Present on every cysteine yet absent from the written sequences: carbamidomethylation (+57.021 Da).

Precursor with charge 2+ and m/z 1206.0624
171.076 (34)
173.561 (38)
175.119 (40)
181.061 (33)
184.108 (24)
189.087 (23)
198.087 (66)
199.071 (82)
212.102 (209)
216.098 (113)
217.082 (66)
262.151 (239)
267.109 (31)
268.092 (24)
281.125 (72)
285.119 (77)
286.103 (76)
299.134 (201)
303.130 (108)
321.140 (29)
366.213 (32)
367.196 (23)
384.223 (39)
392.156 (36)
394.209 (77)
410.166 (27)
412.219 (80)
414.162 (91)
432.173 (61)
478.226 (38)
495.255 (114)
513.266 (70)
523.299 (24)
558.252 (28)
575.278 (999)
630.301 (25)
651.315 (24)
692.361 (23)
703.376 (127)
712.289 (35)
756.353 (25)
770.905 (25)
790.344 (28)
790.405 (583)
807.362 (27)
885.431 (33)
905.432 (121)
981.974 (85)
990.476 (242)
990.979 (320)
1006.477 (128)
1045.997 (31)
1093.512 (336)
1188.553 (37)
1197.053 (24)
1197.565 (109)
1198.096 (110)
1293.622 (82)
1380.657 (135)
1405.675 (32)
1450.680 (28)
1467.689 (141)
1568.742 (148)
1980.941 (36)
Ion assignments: [(175.12, "y1"), (262.15, "y2"), (478.23, "y4"), (575.28, "y5"), (703.38, "y6"), (790.41, "y7"), (905.43, "y8"), (1006.48, "y9"), (1093.51, "y10"), (1293.62, "y12"), (1380.66, "y13"), (1467.69, "y14"), (1568.74, "y15"), (990.48, "y19++"), (217.08, "b2"), (432.17, "b4"), (558.25, "y5-NH3"), (981.97, "y19-NH3++"), (1046.00, "y20-NH3++"), (199.07, "b2-H2O"), (286.10, "b3-H2O"), (414.16, "b4-H2O"), (712.29, "b7-H2O"), (189.09, "a2"), (1197.05, "parent-H2O++"), (184.11, "internal PN-CO"), (198.09, "internal SQ-H2O"), (212.10, "internal PN"), (216.10, "internal SQ"), (281.13, "internal PNS-H2O"), (285.12, "internal SSQ-H2O"), (299.13, "internal PNS"), (303.13, "internal SSQ"), (412.22, "internal PNSL"), (513.27, "internal PNSLT"), (990.98, "y19++ 13C")]
Suggested sequence: ESSQPNSLTSSSISTDSKPSESR 0.99
Modifications: none
Molecular formula: C95H159N29O44
Monoisotopic mass: 2410.1096 Da
Precursor mass error: +0.3 ppm
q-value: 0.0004
Neutral mass: 2410.110 Da

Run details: The protein sample was treated with trypsin for digestion. The mass spectrometer used for acquisition was Orbitrap Fusion.